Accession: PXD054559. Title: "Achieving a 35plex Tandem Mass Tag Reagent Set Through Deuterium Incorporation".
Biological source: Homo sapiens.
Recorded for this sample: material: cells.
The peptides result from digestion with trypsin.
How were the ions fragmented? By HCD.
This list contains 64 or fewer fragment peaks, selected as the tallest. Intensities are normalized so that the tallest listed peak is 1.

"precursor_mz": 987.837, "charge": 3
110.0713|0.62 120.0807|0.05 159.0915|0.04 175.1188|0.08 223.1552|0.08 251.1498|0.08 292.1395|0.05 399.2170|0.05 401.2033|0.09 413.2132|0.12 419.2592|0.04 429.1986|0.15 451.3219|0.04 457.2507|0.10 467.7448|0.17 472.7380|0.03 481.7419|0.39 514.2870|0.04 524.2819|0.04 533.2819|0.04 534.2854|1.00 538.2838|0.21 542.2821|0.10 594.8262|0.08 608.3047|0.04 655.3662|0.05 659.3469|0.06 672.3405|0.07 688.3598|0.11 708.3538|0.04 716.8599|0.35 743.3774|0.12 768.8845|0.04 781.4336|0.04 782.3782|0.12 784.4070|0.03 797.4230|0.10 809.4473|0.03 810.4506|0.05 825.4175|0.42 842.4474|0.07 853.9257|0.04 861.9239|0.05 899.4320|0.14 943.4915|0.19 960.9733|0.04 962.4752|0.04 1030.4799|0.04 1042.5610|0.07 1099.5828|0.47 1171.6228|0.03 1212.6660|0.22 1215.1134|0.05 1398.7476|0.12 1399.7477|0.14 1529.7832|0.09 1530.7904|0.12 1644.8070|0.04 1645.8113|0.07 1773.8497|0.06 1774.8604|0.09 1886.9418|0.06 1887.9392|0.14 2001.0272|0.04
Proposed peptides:
1) (+304.21)-NDPGHHIIEDMWLGVTVASQGPAGR - 0.99
Mods: a TMTpro tag on the N-terminus
Theoretical neutral mass: 2960.4888 Da
Share of listed intensity explained: 84%
Cleavages seen: 19 of 24
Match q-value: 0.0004
Protein match: Integrin alpha-3 (ITGA3, P26006)
Residues: 112-136
Taxon: Homo sapiens
Measured neutral mass: 2960.489 Da
Order taken from the database: P3-G4, S19-Q20, G21-G24
Assignments: imm(H) (110.0713), imm(W) (159.0915), y1 (175.1188), int. HI-28 (223.1552), int. HI (251.1498), int. PGH (292.1395), b5^2 (413.2132), b1 (419.2592), int. PGHH (429.1986), y5 (457.2507), b6-18^2 (472.7380), b6^2 (481.7419), b2 (534.2854), b7^2 (538.2838), int. PGHHI (542.2821), b8^2 (594.8262), int. PGHHII (655.3662), b9^2 (659.3469), y7 (672.3405), b4 (688.3598), b10-17^2 (708.3538), b10^2 (716.8599), y8 (743.3774), b11^2 (782.3782), a5 (797.4230), b5 (825.4175), y9 (842.4474), y10 (943.4915), b6 (962.4752), y11 (1042.5610), y12 (1099.5828), b8-17 (1171.6228), y13 (1212.6660), y14 (1398.7476), y14 iso1 (1399.7477), y15 (1529.7832), y15 iso1 (1530.7904), y16 (1644.8070), y16 iso1 (1645.8113), y17 (1773.8497), y17 iso1 (1774.8604), y18 (1886.9418)